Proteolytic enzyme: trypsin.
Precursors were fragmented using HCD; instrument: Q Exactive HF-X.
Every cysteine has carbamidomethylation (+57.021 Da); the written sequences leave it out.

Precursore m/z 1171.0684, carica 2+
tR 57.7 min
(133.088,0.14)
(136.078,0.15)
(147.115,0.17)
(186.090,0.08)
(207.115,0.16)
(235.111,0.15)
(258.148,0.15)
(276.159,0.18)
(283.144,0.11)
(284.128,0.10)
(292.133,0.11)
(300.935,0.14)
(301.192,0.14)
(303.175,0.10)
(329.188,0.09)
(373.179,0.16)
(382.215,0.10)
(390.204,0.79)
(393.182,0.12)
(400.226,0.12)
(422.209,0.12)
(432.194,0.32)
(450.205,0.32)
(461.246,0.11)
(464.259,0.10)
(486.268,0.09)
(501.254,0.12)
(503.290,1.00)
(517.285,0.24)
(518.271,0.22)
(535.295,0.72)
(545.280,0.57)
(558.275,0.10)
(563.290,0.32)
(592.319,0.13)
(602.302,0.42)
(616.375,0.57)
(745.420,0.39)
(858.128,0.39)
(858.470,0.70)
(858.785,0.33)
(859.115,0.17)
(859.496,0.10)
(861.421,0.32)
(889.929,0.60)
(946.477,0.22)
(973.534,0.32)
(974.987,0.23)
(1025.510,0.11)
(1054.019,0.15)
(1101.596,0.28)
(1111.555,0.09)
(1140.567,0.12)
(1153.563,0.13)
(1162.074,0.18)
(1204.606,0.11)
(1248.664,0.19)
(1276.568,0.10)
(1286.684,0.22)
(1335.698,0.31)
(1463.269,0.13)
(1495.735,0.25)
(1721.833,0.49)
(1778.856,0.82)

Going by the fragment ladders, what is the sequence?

Precursor m/z 1171.0684, charge 2+, neutral mass 2340.122 Da.

y ladder as read from the C-terminus, with water plus a proton (19.018) as the base:
y1 147.115: +128.097 = K
y2 276.159: +129.044 = E
y3 390.204: +114.045 = N
y4 503.290: +113.086 = L/I
y5 616.375: +113.085 = L/I
y6 745.420: +129.045 = E
y8 973.534: +228.114 = perhaps D + L/I, or E + V (order unknown)
y9 1101.596: +128.062 = Q
y10 1248.664: +147.068 = F
y11 1335.698: +87.034 = S
y12 1495.735: +160.037 = C(+57.02)
y14 1721.833: +226.098 = perhaps E + P (order unknown)
y15 1778.856: +57.023 = G
How far from the last y ion to MH+? 562.27 = an unresolved gap

b ladder, starting at 1.007 for a proton, read from the N-terminus:
b2 235.111: +234.104 = perhaps A + Y, or F + S, or H + P (order unknown)
b3 292.133: +57.022 = G
b4 393.182: +101.049 = T
b5 450.205: +57.023 = G
b6 563.290: +113.085 = L/I

These singly charged ions give only part of the sequence: (234.104 Da)GTGLG(226.098 Da)CSFQ(228.114 Da)ELLNEK. I and L are not distinguished.

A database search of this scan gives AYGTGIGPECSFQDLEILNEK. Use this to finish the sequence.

- AY: calculated 234.100, observed 234.104
- PE: calculated 226.095, observed 226.098
- DL: calculated 228.111, observed 228.114
Its calculated mass is 2340.094 Da, and the precursor gives 2340.122.

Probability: 99%
Ions assigned:
503.29 y4
1778.86 y15
390.20 y3
535.30 a6
889.93 y15²⁺
545.28 b6-H2O
616.38 y5
1721.83 y14
602.30 b7-H2O
745.42 y6
973.53 y8
861.42 y14²⁺
450.21 b5
563.29 b6
432.19 b5-H2O
1335.70 y11
1101.60 y9
1495.74 y12
974.99 y17²⁺
946.48 y16²⁺
1248.66 y10
276.16 y2
1162.07 parent-H2O²⁺
147.12 y1
207.12 a2
373.18 y3-NH3
1054.02 y19²⁺
258.15 y2-H2O
235.11 b2
136.08 imm(Y)
422.21 a5
393.18 b4
292.13 b3
1025.51 y18²⁺
284.13 GPE internal
329.19 GTGI internal
486.27 y4-NH3